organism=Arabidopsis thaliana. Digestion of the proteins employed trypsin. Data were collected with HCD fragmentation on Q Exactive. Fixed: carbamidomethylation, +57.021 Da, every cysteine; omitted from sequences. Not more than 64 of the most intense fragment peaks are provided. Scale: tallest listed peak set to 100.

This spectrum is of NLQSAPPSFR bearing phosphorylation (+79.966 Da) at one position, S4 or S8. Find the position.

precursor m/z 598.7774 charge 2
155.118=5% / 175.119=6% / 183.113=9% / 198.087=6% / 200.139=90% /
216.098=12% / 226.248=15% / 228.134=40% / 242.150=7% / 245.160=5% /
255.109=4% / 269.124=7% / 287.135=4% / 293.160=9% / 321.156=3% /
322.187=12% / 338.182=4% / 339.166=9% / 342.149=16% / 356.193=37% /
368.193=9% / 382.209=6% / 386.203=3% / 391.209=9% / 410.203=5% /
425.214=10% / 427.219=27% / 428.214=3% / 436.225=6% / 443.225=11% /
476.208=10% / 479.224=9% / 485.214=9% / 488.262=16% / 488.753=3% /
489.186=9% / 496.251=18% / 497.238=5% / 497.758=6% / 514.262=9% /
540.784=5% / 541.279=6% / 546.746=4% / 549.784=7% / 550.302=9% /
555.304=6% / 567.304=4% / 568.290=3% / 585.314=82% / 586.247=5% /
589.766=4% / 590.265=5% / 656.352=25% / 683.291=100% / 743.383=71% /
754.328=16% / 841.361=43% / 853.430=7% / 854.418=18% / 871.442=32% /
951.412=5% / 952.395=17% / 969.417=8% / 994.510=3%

Localization to S8 is in line with y5(2+) at 342.149, y5 at 683.291 and y6 at 754.328; localization to S4 is not. The modification resides on S8; written in full, NLQSAPPS(+79.97)FR.

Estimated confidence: 99%
Annotation:
mz,ion
683.291,y5
200.139,a2
585.314,y5-98
743.383,y7-98
841.361,y7
228.134,b2
356.193,b3
871.442,y8-98
656.352,y6-98
496.251,b5-18
952.395,y8-17
488.262,y4-98
754.328,y6
342.149,y5(2+)
322.187,y2
216.098,int. QS
443.225,b4
476.208,y8-18(2+)
425.214,b4-18
489.186,y3
293.160,y5-98(2+)
514.262,b5
339.166,b3-17
485.214,y8(2+)
391.209,y3-98
969.417,y8
269.124,int. QSA-18
549.784,precursor-98(2+)
242.150,int. LQ
198.087,int. QS-18
175.119,y1
436.225,y8-98(2+)
497.238,b5-17
951.412,y8-18
590.265,precursor-17(2+)
287.135,int. QSA
589.766,precursor-18(2+)
338.182,b3-18